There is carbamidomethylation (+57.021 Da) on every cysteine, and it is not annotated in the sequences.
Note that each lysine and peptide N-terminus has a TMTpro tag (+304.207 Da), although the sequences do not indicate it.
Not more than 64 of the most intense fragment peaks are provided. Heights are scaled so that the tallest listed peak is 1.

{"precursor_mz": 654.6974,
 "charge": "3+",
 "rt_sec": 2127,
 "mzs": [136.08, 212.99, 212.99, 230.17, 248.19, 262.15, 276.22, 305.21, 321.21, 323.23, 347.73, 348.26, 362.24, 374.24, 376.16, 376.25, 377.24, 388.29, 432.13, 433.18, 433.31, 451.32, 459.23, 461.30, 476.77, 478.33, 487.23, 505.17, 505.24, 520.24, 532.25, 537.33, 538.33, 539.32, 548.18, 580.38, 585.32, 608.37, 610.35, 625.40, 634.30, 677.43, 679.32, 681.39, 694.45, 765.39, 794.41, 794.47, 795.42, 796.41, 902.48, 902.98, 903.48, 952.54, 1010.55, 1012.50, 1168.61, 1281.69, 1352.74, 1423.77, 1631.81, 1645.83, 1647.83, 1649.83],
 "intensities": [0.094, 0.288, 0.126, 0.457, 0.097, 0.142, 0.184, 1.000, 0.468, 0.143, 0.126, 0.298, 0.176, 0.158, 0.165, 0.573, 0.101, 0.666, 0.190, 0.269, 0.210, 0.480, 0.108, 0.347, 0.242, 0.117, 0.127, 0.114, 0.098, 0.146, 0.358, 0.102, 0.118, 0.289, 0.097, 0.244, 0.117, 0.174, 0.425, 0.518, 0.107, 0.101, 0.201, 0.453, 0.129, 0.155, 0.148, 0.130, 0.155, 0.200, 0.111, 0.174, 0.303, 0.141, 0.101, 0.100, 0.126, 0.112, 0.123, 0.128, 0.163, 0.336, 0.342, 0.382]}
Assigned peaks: 136.08: Imm-Y, 305.21: tag ion, 347.73: y3(2+), 348.26: a1, 376.25: b1, 433.31: y1-H2O, 451.32: y1, 476.77: y5(2+), 539.32: b2, 610.35: b3, 677.43: y3-NH3, 681.39: b4, 694.45: y3, 794.47: b5, 952.54: y5, 1010.55: b7, 1168.61: y7, 1281.69: y8, 1352.74: y9, 1423.77: y10
Hits:
1. AYAALTDEESRK (99%)
PTMs: only the fixed ones; Calculated monoisotopic mass: 1961.0715 Da; Error: -0.6 ppm; Protein: SEC63 homolog, protein translocation regulator (Sec63, A0A8I5ZYJ9); Position in protein: 148-159; Order taken from the database: T6-D7, S10-R11

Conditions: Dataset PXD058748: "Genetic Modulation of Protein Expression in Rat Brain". The analysed material came from Rattus norvegicus. Sample details: material: whole brain. Proteins were subjected to digestion with trypsin. Which instrument and fragmentation? Orbitrap Fusion and HCD.